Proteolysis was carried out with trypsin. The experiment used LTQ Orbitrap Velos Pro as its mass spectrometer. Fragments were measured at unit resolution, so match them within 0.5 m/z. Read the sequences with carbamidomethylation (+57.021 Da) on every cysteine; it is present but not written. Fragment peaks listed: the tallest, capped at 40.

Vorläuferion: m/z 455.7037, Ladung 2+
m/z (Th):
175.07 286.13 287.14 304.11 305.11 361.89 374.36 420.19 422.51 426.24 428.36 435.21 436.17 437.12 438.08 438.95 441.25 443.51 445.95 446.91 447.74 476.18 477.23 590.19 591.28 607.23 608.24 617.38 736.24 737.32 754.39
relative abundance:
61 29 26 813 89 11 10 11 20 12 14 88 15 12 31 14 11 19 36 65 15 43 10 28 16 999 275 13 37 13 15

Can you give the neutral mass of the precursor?
In daltons, 909.393, from (m/z − 1.00728) × 2.

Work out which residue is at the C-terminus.
Arginine (R)

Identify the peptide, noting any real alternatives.
#1 RYDGDER: very high

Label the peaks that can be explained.
175.07 y1, 286.13 y2-H2O, 304.11 y2, 435.21 b3, 436.17 b3 M+1, 446.91 parent-H2O^2+, 476.18 y4, 477.23 y4 M+1, 590.19 b5-NH3, 607.23 b5, 608.24 b5 M+1

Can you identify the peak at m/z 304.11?
m/z 304.11 is identified as y2, representing the last 2 residues (ER), charge 1+.